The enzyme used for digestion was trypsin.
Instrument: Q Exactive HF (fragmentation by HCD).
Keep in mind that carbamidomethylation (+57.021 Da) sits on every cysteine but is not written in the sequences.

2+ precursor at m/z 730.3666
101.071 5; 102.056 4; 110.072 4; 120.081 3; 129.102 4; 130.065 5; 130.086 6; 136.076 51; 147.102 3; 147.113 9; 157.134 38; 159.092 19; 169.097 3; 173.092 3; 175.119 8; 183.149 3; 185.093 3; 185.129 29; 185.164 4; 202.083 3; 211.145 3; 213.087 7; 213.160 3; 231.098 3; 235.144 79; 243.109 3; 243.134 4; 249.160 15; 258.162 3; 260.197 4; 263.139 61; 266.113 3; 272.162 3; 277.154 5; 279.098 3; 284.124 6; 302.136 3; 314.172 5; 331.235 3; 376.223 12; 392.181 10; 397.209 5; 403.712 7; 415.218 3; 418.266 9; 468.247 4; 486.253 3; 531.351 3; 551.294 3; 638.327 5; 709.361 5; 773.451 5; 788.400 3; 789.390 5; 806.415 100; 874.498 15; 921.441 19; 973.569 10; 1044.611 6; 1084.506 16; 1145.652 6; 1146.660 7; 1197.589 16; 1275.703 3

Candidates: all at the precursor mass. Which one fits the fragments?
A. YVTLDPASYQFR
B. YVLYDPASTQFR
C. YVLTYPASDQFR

B fits best. Tally of matched b and y ions: 3 for A, 11 for B and 5 for C.

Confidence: almost certain, 99%
Assignments: 101.071 -> immonium Q, 120.081 -> immonium F, 136.076 -> immonium Y, 169.097 -> internal-PA, 175.119 -> y1, 185.093 -> internal-DP-CO, 185.164 -> internal-VL-CO, 213.087 -> internal-DP, 213.160 -> internal-VL, 235.144 -> a2, 249.160 -> internal-LY-CO, 263.139 -> b2, 277.154 -> internal-LY, 279.098 -> internal-YD, 284.124 -> internal-DPA, 376.223 -> b3, 392.181 -> internal-LYD, 403.712 -> y7++, 551.294 -> y4, 638.327 -> y5, 709.361 -> y6, 788.400 -> y7-H2O, 789.390 -> y7-NH3, 806.415 -> y7, 921.441 -> y8, 1084.506 -> y9, 1197.589 -> y10
Another precursor seems to contribute: ALETAVTNQLSAIK (2+, m/z 729.91): 147.113 -> y1, 185.129 -> b2, 260.197 -> y2, 314.172 -> b3, 331.235 -> y3, 415.218 -> b4, 418.266 -> y4, 486.253 -> b5, 531.351 -> y5, 773.451 -> y7, 874.498 -> y8, 973.569 -> y9, 1044.611 -> y10, 1145.652 -> y11